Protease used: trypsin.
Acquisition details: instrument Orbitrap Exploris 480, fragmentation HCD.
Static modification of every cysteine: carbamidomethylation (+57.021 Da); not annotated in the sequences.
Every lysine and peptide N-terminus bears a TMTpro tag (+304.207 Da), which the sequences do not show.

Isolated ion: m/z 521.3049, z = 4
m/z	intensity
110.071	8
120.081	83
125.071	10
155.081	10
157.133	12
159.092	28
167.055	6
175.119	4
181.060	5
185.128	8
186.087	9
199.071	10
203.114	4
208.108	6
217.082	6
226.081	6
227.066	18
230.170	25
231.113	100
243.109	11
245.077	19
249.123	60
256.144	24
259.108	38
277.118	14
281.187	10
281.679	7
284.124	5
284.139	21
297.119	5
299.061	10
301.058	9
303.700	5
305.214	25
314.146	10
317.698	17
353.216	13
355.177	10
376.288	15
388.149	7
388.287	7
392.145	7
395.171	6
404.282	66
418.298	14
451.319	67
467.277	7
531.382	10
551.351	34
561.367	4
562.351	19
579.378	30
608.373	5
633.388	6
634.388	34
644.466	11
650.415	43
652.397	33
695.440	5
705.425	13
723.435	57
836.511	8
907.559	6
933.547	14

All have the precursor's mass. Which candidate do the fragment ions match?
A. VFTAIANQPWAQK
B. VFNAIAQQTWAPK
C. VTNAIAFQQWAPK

Choose A, VFTAIANQPWAQK.

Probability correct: 0.99
Ions assigned:
231.113  internal FT-H2O
120.081  imm. F
451.319  y1
404.282  b1
249.123  internal FT
723.435  b4
650.415  y3
551.351  b2
634.388  b3-H2O
652.397  b3
579.378  y2
159.092  imm. W
305.214  whole tag
256.144  internal PW-CO
284.139  internal PW
562.351  y2-NH3
376.288  a1
933.547  y5
705.425  b4-H2O
157.133  internal AI-CO
243.109  internal NQ
314.146  internal ANQ
355.177  internal PWA
186.087  internal AN
836.511  b5
185.128  internal AI
281.679  y2-NH3^2+
467.277  y5^2+
633.388  y3-NH3
907.559  b6
695.440  a4
561.367  y2-H2O